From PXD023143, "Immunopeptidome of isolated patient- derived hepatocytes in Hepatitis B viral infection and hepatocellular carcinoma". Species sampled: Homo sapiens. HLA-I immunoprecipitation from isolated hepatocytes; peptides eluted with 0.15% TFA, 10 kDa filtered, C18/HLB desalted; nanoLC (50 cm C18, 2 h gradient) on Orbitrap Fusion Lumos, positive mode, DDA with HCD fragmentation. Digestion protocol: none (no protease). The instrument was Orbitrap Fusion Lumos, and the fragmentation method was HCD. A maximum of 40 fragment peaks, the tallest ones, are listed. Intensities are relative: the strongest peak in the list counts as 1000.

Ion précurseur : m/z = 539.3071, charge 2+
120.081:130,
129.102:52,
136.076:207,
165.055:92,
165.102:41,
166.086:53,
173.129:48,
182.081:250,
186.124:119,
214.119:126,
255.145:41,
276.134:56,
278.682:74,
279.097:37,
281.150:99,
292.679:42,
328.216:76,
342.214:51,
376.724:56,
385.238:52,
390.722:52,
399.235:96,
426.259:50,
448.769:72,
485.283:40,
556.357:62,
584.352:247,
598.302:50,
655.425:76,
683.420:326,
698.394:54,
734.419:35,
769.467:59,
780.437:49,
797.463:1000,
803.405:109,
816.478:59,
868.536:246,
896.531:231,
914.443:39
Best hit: SLRQVVNVY
Conf.: near certain
Modified residues: none
Monoisotopic mass: 1076.5978 Da
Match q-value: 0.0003
Stretches of unproven order: S1-Q4
Ions assigned:
mz,ion
797.463,b7
683.420,b6
182.081,y1
584.352,b5
868.536,a8
896.531,b8
136.076,imm(Y)
214.119,int VN
186.124,int VN-CO
281.150,y2
399.235,b7^2
655.425,a6
448.769,b8^2
556.357,a5
769.467,a7
390.722,b7-NH3^2
342.214,b6^2
780.437,b7-NH3
173.129,a2
292.679,b5^2
485.283,b4